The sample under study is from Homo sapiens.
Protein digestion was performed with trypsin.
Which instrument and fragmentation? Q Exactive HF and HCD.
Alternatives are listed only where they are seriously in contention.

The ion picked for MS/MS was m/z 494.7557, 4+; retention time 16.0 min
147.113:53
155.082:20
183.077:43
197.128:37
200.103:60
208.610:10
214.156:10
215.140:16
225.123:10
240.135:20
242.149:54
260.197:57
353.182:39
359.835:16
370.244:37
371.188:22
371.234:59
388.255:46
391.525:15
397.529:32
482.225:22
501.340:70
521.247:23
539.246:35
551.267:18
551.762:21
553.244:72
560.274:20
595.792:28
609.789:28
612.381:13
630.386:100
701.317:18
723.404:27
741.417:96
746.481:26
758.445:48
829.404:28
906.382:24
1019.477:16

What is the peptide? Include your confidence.
AQKDEEKM[Oxidation]EIQEIQLK
P(correct): 0.99
Next best: none in contention

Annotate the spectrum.
y1 at 147.11, y2 at 260.20, y3 at 388.26, y4 at 501.34, y5 at 630.39, y6 at 758.45, b2 at 200.10, b6 at 701.32, b7 at 829.40, b9²⁺ at 553.24, b10²⁺ at 609.79, y3-H2O at 370.24, y3-NH3 at 371.23, y5-H2O at 612.38, y6-NH3 at 741.42, b2-NH3 at 183.08, int(IQ-CO) at 214.16, int(IQ) at 242.15

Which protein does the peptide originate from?
Tropomyosin alpha-1 chain (TPM1, P09493), residues 134 to 149.

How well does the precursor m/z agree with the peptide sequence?
Theoretical m/z = 494.7556, thus error = +0.2 ppm.

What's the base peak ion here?
m/z 630.386: y5, the last 5 residues (EIQLK), charge 1+.